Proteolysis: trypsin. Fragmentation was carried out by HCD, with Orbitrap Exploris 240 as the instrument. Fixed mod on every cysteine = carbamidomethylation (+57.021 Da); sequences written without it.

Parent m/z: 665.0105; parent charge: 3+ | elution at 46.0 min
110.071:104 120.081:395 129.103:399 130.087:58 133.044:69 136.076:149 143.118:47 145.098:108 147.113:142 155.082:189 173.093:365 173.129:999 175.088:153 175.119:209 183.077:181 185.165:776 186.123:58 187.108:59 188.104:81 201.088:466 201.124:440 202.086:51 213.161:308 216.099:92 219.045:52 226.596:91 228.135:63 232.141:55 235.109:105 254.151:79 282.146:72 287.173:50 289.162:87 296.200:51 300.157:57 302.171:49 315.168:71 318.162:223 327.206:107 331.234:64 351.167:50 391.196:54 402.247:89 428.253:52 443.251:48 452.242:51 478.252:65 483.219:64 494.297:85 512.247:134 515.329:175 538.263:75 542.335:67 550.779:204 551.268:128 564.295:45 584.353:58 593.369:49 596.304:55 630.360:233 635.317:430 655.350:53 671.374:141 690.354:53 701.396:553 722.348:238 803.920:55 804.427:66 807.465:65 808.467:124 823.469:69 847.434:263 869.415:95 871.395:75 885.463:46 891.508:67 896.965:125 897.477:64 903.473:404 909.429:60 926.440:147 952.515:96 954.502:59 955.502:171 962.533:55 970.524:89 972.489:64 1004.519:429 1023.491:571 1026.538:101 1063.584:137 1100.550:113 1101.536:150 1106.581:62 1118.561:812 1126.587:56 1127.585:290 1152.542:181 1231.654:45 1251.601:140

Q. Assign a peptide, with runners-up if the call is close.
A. EAVSGGLKVEPGFSPFSER
Reliability: near certain

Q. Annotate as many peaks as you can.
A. imm(F) = 120.081 | a2 = 173.093 | y1 = 175.119 | b2-H2O = 183.077 | b2 = 201.088 | GGL internal = 228.135 | b3-H2O = 282.146 | b3 = 300.157 | AVSG internal = 315.168 | y5++ = 318.162 | y3 = 391.196 | b6-H2O = 483.219 | y9++ = 512.247 | y4 = 538.263 | b7-H2O = 596.304 | y5 = 635.317 | y12++ = 690.354 | y6 = 722.348 | y15++ = 803.920 | y15++ isotope = 804.427 | b9-H2O = 823.469 | y16++ = 847.434 | y7 = 869.415 | y17++ = 896.965 | y8 = 926.440 | b10-H2O = 952.515 | b10 = 970.524 | y9 = 1023.491 | b12-H2O = 1106.581 | y10 = 1152.542 | y11 = 1251.601
Probably mixed in: TVTAM[Oxidation]DVVYALK, 2+, precursor 663.85. Ions: y1 = 147.113 | b2 = 201.124 | b3 = 302.171 | y3 = 331.234 | y4 = 494.297 | y5 = 593.369 | y7 = 807.465 | y8 = 954.502 | y10 = 1126.587